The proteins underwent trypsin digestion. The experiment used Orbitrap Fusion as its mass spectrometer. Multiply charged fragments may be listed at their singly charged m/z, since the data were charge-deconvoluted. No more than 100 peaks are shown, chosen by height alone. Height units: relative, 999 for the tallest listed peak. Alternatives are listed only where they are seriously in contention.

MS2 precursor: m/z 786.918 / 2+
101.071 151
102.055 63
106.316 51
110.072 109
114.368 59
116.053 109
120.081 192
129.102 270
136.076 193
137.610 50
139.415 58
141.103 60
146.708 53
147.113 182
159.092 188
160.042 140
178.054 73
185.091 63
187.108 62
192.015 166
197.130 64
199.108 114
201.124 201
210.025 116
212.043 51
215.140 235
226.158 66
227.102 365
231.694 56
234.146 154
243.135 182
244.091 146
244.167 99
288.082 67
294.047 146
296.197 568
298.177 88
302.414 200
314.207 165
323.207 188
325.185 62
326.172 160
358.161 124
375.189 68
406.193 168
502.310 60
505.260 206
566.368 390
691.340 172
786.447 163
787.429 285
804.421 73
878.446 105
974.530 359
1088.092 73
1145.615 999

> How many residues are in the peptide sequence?
Its length is 14 residues.

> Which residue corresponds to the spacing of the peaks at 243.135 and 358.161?
The match is aspartate (D): gap 115.026, residue mass 115.027.

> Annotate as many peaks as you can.
y1 +K	147.113
y2 +S	234.146
y4 +GD	406.193
y5 +V	505.260
y6 +W	691.340
y7 +L	804.421
y9 +GL	974.530
b2 +LE	243.135
b3 +D	358.161
y1-H2O	129.102
a2	215.140
immonium Q	101.071
immonium E	102.055
immonium W	159.092

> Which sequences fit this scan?
LEDQLGLLWVGDSK
Confidence in the match: 0.99

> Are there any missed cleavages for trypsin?
No missed sites.

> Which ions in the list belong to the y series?
y1, y2, y4, y5, y6, y7 and y9.